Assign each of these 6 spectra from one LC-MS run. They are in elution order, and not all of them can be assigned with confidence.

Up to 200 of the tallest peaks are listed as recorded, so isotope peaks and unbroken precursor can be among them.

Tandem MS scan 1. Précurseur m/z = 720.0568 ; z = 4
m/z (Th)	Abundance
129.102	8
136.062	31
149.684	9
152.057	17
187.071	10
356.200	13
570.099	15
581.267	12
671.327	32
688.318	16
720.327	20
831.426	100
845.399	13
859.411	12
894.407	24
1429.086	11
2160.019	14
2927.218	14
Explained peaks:
| m/z | ion |
|---|---|
| 831.426 | y9 |
| 894.407 | y17(2+) |
| 187.071 | b2 |
| 129.102 | y1-18 |
| 845.399 | y17-98(2+) |
Ranked matches:
1) ADTEGKS[Phospho]PSHSSSNRPFT[Phospho]PPTSTGGSK | 15%
2) ADTEGKS[Phospho]PSHSSS[Phospho]NRPFTPPTSTGGSK | 10%
3) ADTEGKS[Phospho]PSHSS[Phospho]SNRPFTPPTSTGGSK | 10%
4) ADTEGKS[Phospho]PSHS[Phospho]SSNRPFTPPTSTGGSK | 5%

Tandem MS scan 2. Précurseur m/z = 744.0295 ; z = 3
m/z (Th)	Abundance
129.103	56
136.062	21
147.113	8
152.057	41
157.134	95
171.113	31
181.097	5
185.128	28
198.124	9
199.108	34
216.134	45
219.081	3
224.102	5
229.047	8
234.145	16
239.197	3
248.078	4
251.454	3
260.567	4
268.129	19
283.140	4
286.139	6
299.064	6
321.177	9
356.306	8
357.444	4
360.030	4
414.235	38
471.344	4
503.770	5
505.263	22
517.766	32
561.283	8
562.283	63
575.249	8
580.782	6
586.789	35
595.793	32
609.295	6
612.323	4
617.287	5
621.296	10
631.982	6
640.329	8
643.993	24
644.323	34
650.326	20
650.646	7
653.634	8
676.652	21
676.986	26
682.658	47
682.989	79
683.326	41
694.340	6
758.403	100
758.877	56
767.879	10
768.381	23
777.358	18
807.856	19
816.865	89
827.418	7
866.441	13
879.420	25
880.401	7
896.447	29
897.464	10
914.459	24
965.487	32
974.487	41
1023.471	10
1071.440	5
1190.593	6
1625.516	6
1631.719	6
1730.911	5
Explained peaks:
| m/z | ion |
|---|---|
| 147.113 | y1 |
| 234.145 | y2 |
| 321.177 | y3 |
| 505.263 | y5 |
| 562.283 | y6 |
| 758.403 | y8 |
| 575.249 | y11(2+) |
| 816.865 | y16(2+) |
| 1023.471 | y20(2+) |
| 682.658 | y20(3+) |
| 185.128 | b2 |
| 129.103 | y1-18 |
| 216.134 | y2-18 |
| 644.323 | y7-17 |
| 827.418 | y9-98 |
| 914.459 | y10-98 |
| 767.879 | y16-98(2+) |
| 807.856 | y16-18(2+) |
| 974.487 | y20-98(2+) |
| 157.134 | a2 |
| 171.113 | PT-28 internal |
| 181.097 | PT-18 internal |
| 199.108 | PT internal |
| 268.129 | PTS-18 internal |
| 286.139 | PTS internal |
| 414.235 | PTSK internal |
| 621.296 | PEGSLH internal |
| 640.329 | PTSKPE internal |
| 682.989 | y20(3+) 13C |
| 683.326 | y20(3+) 13C2 |
Ranked matches:
1) ALPTSKPEGSLHSS[Phospho]PVGPSSSK | 90%
2) ALPTSKPEGSLHS[Phospho]SPVGPSSSK | 10%
Precursor error: -0.5 ppm
Matched intensity: 62%

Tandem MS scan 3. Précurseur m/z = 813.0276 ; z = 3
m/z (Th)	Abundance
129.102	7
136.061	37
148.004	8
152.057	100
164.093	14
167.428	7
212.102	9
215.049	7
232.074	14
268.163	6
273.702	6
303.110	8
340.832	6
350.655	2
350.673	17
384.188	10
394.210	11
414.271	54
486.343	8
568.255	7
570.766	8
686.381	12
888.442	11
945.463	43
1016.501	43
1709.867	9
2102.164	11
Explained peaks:
| m/z | ion |
|---|---|
| 414.271 | y4 |
| 686.381 | y7 |
| 888.442 | y9 |
| 945.463 | y10 |
| 1016.501 | y11 |
| 232.074 | b2 |
| 303.110 | b3 |
| 129.102 | y1-18 |
| 268.163 | PVA internal |
| 384.188 | PSAQ internal |
Ranked matches:
1) AC[Carbamidomethyl]AS[Phospho]PSAQVEGSPVAGSDGSQPAVK | 45%
2) AC[Carbamidomethyl]ASPSAQVEGS[Phospho]PVAGSDGSQPAVK | 35%
3) AC[Carbamidomethyl]ASPS[Phospho]AQVEGSPVAGSDGSQPAVK | 10%

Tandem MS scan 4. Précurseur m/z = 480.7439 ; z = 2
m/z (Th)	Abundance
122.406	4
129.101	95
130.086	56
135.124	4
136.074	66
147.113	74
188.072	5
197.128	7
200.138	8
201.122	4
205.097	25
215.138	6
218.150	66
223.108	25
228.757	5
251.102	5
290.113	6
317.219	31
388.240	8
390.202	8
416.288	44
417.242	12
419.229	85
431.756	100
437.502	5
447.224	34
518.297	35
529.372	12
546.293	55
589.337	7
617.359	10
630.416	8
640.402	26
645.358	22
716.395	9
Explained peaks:
| m/z | ion |
|---|---|
| 147.113 | y1 |
| 218.150 | y2 |
| 317.219 | y3 |
| 416.288 | y4 |
| 529.372 | y5 |
| 630.416 | y6 |
| 129.101 | y1-18 |
| 130.086 | y1-17 |
| 200.138 | y2-18 |
| 201.122 | y2-17 |
| 388.240 | y7-18(2+) |
| 447.224 | b4-98 |
| 546.293 | b5-98 |
| 645.358 | b6-98 |
| 716.395 | b7-98 |
| 431.756 | parent-98(2+) |
| 197.128 | TL-18 internal |
| 215.138 | TL internal |
| 136.074 | imm. Y |
Ranked matches:
1) S[Phospho]YTLVVAK | 95%
2) SYT[Phospho]LVVAK | 5%
Precursor error: +0.4 ppm
Matched intensity: 73%

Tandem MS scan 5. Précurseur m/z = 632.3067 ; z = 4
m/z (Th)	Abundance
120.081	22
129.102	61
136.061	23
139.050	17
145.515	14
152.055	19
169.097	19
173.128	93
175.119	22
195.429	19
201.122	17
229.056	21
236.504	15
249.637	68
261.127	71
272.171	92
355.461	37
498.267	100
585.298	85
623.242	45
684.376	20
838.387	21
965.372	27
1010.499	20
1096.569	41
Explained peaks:
| m/z | ion |
|---|---|
| 175.119 | y1 |
| 272.171 | y2 |
| 498.267 | y4 |
| 249.637 | y4(2+) |
| 585.298 | y5 |
| 1096.569 | y10 |
| 169.097 | PA internal |
| 120.081 | imm. F |
Ranked matches:
1) KPSPSES[Phospho]PEPWKPFPAVSPEPR | 50%
2) KPS[Phospho]PSESPEPWKPFPAVSPEPR | 30%
3) KPSPS[Phospho]ESPEPWKPFPAVSPEPR | 10%

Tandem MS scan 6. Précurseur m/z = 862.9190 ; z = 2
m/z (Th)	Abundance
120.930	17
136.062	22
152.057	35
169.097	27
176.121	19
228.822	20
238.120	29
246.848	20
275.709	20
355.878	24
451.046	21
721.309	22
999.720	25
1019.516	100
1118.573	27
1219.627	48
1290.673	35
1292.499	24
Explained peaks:
| m/z | ion |
|---|---|
| 1019.516 | y9 |
| 1118.573 | y10 |
| 1219.627 | y11 |
| 1290.673 | y12 |
| 169.097 | b2 |
| 238.120 | b3-98 |
Ranked matches:
1) APS[Phospho]VATVGSIC[Carbamidomethyl]DLNLK | 90%
Precursor error: +1.1 ppm
Matched intensity: 50%

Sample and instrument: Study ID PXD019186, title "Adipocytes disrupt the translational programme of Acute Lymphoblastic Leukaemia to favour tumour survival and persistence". Species sampled: Homo sapiens. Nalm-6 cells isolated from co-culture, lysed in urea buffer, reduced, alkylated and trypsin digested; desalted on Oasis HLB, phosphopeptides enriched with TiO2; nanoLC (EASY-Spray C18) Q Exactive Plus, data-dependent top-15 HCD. Recorded for this sample: strain: Nalm-6; material: leukaemia cells isolated from co-culture; health: acute lymphoblastic leukaemia; medium: RPMI 1640 with 10% FBS; extract: phosphopeptides (TiO2 enrichment). The peptides result from digestion with trypsin.